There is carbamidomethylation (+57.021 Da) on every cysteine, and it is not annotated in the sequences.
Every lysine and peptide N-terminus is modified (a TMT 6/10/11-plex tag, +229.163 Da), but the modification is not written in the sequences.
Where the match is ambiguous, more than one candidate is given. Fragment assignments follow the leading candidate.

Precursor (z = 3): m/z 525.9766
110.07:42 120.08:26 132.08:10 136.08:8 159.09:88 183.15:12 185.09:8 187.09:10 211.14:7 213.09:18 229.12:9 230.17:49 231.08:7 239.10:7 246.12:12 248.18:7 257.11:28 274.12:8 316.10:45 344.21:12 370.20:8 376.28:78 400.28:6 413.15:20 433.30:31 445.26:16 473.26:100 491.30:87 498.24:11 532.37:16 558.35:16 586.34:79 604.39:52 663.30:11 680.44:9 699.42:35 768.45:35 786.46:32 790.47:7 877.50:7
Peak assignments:
230.17: intact tag
376.28: y1
491.30: y2
558.35: a3
586.34: b3
604.39: y3
699.42: b4
Candidates:
- LNEIEGSLN(deam)K	90%
PTMs: deamidation on N9
Precursor mass error: +10.0 ppm
Explained intensity: 37%
Protein's organism: Mus musculus
Neutral mass: 1574.908 Da

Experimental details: Sample: Mus musculus. The sample: strain: C57BL/6J; material: pancreatic islets.